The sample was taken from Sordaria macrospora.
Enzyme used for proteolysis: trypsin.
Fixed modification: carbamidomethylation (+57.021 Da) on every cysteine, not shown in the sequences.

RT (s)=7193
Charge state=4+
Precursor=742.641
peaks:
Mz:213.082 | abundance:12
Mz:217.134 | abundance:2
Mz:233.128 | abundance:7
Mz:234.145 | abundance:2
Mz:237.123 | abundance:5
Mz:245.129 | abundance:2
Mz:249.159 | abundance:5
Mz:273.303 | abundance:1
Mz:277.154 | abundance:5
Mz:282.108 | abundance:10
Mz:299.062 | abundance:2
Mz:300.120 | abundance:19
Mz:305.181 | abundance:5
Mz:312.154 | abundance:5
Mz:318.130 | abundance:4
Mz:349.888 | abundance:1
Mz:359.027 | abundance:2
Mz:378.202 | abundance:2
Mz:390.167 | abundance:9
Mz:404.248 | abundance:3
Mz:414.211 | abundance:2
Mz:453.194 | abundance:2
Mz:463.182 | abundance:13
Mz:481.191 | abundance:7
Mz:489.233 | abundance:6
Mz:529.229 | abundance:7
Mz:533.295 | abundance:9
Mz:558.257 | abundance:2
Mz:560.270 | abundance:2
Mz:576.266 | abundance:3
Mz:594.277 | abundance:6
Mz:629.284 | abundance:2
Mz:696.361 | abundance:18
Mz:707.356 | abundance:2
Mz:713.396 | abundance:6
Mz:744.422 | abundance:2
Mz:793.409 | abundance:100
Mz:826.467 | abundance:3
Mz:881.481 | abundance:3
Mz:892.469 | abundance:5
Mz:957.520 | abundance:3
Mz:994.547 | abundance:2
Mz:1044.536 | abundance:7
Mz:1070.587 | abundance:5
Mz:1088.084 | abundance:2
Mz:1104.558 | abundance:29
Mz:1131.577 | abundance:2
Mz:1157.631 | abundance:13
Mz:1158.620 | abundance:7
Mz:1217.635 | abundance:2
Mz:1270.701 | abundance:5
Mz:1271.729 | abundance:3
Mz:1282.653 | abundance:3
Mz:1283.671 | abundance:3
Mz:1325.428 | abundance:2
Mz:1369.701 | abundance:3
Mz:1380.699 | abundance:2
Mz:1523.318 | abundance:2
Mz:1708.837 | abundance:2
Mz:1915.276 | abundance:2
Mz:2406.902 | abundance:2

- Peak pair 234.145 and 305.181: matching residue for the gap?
  Observed difference: 71.036. Matching residue: alanine (A). Residue mass: 71.037.

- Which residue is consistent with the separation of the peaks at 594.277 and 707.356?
  Subtraction gives 113.079, which matches the residue mass of leucine or isoleucine (L/I) (113.084).

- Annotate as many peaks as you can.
  234.145: y2+ +SK, 305.181: y3+ +A, 404.248: y4+ +V, 533.295: y5+ +E, 696.361: y6+ +Y, 793.409: y7+ +P, 892.469: y8+ +V, 1104.558: y10+ +PD, 1217.635: y11+ +I, 1380.699: y12+ +Y, 318.130: b3+ +DTT, 481.191: b4+ +Y, 594.277: b5+ +I, 707.356: b6+ +I, 1088.084: b19++, 1282.653: b22++ +PYE, 300.120: b3-H2O+, 463.182: b4-H2O+, 576.266: b5-H2O+, 453.194: a4+, 217.134: internal PF-CO, 245.129: internal PF, 249.159: internal YI-CO, 277.154: internal YI, 312.154: internal PDV, 378.202: internal TYI, 390.167: internal PYE, 414.211: internal LHY, 489.233: internal YIPD, 560.270: internal PYEVA

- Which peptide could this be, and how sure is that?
  DTTYIISPFLSVLHYIPDVPYEVASK
Assignment confidence: near certain, 99%

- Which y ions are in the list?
  y2, y3, y4, y5, y6, y7, y8, y10, y11 and y12.

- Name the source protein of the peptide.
  Calcineurin-like phosphoesterase domain-containing protein (SMACR_01344, A0A8S8ZXE6), residues 433 to 458.

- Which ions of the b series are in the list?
  b3, b4, b5, b6, b19 and b22.

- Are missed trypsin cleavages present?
  There are none.